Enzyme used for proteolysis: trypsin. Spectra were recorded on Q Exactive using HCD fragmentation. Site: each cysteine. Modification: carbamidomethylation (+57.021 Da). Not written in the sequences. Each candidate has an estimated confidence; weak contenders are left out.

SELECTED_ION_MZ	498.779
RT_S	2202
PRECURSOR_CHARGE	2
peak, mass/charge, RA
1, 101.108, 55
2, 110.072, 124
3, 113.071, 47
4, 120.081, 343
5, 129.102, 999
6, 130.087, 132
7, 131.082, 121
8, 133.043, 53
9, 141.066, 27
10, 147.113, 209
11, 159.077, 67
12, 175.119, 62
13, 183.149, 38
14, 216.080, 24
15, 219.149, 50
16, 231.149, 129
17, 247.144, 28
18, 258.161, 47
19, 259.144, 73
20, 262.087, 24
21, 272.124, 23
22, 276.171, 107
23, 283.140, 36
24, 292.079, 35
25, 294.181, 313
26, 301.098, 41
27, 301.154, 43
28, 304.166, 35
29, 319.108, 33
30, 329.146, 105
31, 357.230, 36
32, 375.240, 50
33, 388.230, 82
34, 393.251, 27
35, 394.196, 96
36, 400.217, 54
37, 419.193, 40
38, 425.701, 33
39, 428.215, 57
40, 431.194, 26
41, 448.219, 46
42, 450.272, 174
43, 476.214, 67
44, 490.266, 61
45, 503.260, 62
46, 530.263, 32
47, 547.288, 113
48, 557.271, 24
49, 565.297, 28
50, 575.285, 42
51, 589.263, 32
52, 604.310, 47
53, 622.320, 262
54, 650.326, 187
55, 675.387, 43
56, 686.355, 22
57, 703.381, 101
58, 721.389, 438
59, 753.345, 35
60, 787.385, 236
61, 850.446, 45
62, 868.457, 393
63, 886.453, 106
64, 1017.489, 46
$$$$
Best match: KFVGDGVFK
Est. probability: 0.99
Formula: C48H73N11O12; Matched intensity: 67%; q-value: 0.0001; Measured neutral mass: 995.543 Da; Stretches of unproven order: none
Peak annotations: a1+ (101.108), F immonium (120.081), y1-H2O+ (129.102), y1-NH3+ (130.087), y1+ (147.113), int(FV-CO) (219.149), int(FV) (247.144), b2-H2O+ (258.161), b2-NH3+ (259.144), int(VGD) (272.124), b2+ (276.171), y2+ (294.181), int(FVG) (304.166), int(VGDG) (329.146), b3-H2O+ (357.230), b3+ (375.240), y3+ (393.251), int(FVGD) (419.193), y4+ (450.272), precursor-NH3++ (490.266), b5-NH3+ (530.263), b5+ (547.288), y5+ (565.297), b6+ (604.310), y6+ (622.320), a7+ (675.387), b7-NH3+ (686.355), b7+ (703.381), y7+ (721.389), b8+ (850.446), y8+ (868.457)